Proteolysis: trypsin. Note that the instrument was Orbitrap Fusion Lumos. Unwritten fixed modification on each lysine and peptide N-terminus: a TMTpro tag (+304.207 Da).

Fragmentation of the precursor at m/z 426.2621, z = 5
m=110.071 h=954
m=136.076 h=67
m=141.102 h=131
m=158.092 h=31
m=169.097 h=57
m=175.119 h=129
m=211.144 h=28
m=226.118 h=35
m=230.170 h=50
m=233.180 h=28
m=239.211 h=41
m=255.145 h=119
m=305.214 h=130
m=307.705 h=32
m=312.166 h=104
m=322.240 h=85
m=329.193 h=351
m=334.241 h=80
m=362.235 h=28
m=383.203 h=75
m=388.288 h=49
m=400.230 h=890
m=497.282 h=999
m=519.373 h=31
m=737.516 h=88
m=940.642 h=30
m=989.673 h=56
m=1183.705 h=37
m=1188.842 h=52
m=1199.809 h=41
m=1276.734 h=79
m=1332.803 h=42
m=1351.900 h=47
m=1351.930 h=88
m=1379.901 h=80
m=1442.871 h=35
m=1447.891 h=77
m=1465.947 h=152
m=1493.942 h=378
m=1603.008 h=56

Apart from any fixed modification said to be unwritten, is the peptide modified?
Negative.

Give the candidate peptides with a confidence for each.
- KLRPLYNHPAGPR: 99%

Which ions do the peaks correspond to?
175.12,y1
329.19,y3
400.23,y4
497.28,y5
737.52,b1
1379.90,b6
1493.94,b7
158.09,y1-NH3
255.15,y2-NH3
312.17,y3-NH3
383.20,y4-NH3
989.67,b3-NH3
1199.81,b5-NH3
1351.90,a6
1465.95,a7
141.10,internal-PA-CO
169.10,internal-PA
211.14,internal-PL
226.12,internal-PAG
110.07,immonium H
136.08,immonium Y
305.21,whole tag

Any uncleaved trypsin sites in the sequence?
1 skipped, after K1.

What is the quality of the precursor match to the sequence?
A theoretical m/z of 426.2617 puts the error at +0.9 ppm.